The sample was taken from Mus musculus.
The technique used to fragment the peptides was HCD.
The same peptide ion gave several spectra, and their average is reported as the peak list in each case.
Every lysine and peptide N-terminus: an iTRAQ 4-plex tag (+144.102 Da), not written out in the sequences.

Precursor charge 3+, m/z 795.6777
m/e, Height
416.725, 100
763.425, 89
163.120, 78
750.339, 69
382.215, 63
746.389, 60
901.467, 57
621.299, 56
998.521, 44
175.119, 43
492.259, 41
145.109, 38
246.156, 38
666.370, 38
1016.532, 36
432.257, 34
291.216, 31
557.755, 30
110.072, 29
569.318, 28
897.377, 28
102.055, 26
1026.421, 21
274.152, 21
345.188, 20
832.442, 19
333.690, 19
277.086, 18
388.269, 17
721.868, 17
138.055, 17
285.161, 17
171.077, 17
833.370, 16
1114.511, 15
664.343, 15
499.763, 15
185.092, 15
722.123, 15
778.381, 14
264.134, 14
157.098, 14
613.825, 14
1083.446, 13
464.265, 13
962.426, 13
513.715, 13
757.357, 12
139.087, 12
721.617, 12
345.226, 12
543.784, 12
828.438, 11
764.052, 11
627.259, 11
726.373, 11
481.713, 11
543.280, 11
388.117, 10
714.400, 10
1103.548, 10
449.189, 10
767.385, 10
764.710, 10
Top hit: EAFEEM[Oxidation]EGTSPSS[Phospho]PPHSVAR
P(correct): 0.98
Alternative assignments: none close
Elemental formula: C94[13C]3H150N26[15N]O39PS | Intensity explained: 67% | Cleavages seen: 16 of 19 | Protein match: Tensin-1 (Tns1, E9Q0S6) | Protein's organism: Mus musculus | Order not shown by the fragments: T9-S10, P11-S13
What each peak is: 102.06 Imm-E | 110.07 Imm-H | 145.11 cleaved tag | 157.10 int(SP-CO) | 175.12 y1 | 185.09 int(SP) | 246.16 y2 | 274.15 b1 | 277.09 int(EM[Oxidation]) | 285.16 y5^2 | 333.69 y6^2 | 345.19 b2 | 345.23 y3 | 382.22 y7^2 | 416.73 y8-H3PO4^2 | 432.26 y4 | 464.27 a3 | 492.26 b3 | 557.76 y10^2 | 569.32 y5 | 621.30 b4 | 666.37 y6 | 746.39 y7-NH3 | 750.34 b5 | 763.43 y7 | 832.44 y8-H3PO4 | 833.37 b6-CH4SO | 897.38 b6 | 962.43 b7-CH4SO | 1016.53 y10-H3PO4 | 1026.42 b7 | 1083.45 b8 | 1103.55 y11-H3PO4 | 1114.51 y10